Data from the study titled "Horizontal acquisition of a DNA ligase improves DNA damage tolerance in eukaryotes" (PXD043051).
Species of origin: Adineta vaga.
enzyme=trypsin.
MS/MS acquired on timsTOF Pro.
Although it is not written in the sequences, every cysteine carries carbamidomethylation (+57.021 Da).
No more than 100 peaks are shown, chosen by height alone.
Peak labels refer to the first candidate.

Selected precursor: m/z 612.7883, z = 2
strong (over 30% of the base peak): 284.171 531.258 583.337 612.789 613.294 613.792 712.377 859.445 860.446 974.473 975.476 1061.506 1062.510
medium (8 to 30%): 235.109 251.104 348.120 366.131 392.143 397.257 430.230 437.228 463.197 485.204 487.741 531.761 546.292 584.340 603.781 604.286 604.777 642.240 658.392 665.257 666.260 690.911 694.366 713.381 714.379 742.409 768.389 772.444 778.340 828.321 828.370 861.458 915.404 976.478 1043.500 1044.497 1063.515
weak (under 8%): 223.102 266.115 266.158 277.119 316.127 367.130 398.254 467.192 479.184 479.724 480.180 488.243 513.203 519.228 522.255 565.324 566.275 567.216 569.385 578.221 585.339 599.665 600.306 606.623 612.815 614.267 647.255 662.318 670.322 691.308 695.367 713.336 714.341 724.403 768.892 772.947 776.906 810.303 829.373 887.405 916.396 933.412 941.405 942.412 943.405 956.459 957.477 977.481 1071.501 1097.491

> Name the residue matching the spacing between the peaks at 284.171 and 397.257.
The gap amounts to 113.086; the matching residue is leucine or isoleucine (L/I) at residue mass 113.084.

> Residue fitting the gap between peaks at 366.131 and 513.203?
The residue mass of phenylalanine (F) is 147.068, which matches the gap of 147.072.

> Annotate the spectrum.
251.104: b2, 277.119: internal FE, 284.171: y2, 316.127: internal EW, 348.120: b3-H2O, 366.131: b3, 392.143: internal DFE, 397.257: y3, 430.230: y6^2, 437.228: internal WLH, 463.197: internal FEW, 485.204: a4, 487.741: y7^2, 488.243: y7^2 13C, 513.203: b4, 522.255: y8-H2O^2, 531.258: y8^2, 531.761: y8^2 13C, 565.324: y4-H2O, 566.275: internal EWLH, 578.221: internal DFEW, 583.337: y4, 584.340: y4 13C, 585.339: y4 13C2, 603.781: precursor-H2O^2, 612.789: precursor^2, 613.294: precursor^2 13C, 613.792: precursor^2 13C2, 642.240: b5, 694.366: y5-H2O, 695.367: y5-H2O 13C, 712.377: y5, 713.381: y5 13C, 714.379: y5 13C2, 810.303: b6-H2O, 828.321: b6, 859.445: y6, 860.446: y6 13C, 941.405: b7, 942.412: b7 13C, 956.459: y7-H2O, 974.473: y7, 975.476: y7 13C, 976.478: y7 13C2, 977.481: y7 13C3, 1043.500: y8-H2O, 1044.497: y8-H2O 13C, 1061.506: y8, 1062.510: y8 13C, 1063.515: y8 13C2

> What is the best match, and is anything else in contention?
YSDFEWLHK, 99%

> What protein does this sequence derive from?
Sorting nexin-3 (EDS130_LOCUS31315, A0A816A462, Adineta ricciae), residues 54 to 62; number of other genes with the same peptide: 5.

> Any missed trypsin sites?
Zero.